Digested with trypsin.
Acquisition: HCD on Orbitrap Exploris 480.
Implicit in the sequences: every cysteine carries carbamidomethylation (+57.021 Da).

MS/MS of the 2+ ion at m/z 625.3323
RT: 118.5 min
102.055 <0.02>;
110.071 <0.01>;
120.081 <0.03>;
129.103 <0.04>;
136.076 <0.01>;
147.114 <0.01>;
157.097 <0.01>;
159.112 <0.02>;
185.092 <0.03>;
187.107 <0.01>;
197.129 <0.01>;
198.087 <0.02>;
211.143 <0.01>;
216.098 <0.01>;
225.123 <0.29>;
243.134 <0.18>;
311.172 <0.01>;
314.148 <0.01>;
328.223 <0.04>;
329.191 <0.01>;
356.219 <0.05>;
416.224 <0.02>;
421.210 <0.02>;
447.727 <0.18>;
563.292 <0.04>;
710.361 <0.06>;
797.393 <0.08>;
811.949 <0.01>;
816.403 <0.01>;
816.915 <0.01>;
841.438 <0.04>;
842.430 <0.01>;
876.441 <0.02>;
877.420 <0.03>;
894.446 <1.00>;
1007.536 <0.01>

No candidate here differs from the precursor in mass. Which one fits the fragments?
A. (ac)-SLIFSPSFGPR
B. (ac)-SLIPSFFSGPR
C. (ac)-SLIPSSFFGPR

B
Compare the matched b and y ions: 7 for A, 10 for B and 8 for C.

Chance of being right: 0.99
Assigned peaks: a1 (102.055); Imm-F (120.081); internal PS-CO (157.097); internal PS (185.092); internal IP (211.143); b2-H2O (225.123); b2 (243.134); a3 (328.223); y3 (329.191); b3 (356.219); y4 (416.224); y8++ (447.727); y5 (563.292); y6 (710.361); y7 (797.393); y8-H2O (876.441); y8-NH3 (877.420); y8 (894.446); y9 (1007.536)